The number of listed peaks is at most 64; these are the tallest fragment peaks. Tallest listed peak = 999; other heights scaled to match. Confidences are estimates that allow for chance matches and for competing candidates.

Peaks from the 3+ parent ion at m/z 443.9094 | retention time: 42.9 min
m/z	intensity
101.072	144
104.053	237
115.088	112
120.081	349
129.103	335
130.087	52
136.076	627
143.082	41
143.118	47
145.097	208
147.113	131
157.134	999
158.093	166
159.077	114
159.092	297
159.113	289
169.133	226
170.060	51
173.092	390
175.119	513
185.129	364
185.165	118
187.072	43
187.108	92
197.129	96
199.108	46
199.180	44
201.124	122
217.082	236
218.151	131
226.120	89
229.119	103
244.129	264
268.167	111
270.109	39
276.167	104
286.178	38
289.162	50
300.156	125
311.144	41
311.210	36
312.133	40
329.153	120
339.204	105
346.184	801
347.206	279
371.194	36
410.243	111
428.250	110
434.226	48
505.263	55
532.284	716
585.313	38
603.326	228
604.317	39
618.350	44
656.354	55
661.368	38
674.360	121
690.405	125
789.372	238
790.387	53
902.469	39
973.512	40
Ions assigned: {"y1": 175.119, "y2": 289.162, "y3": 346.184, "y5": 532.284, "y6": 603.326, "y7": 674.360, "y9": 902.469, "y10": 973.512, "b2": 185.129, "b3": 286.178, "b5": 428.250, "b7": 656.354, "y1-NH3": 158.093, "y3-NH3": 329.153, "y6-H2O": 585.313, "b3-H2O": 268.167, "b4-H2O": 339.204, "b5-H2O": 410.243, "a2": 157.134, "AA-CO internal": 115.088, "AA internal": 143.082, "TA-CO internal": 145.097, "AS internal": 159.077, "SV-CO internal": 159.113, "TA internal": 173.092, "DA internal": 187.072, "SV internal": 187.108, "ID-CO internal": 201.124, "TAA-H2O internal": 226.120, "ID internal": 229.119, "TAA internal": 244.129, "AID internal": 300.156, "AAID internal": 371.194}
Suggested sequence: ALTAAIDAASVGNR
Posterior probability: 0.99
Modifications: none; Error: +1.2 ppm

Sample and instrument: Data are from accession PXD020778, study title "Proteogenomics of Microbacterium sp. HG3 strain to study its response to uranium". The specimen is from Microbacterium sp. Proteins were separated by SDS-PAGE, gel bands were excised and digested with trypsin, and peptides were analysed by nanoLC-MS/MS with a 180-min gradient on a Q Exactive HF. Experimental condition: strain: HG3. The protease here was trypsin. Measurements were performed with Q Exactive HF as the instrument.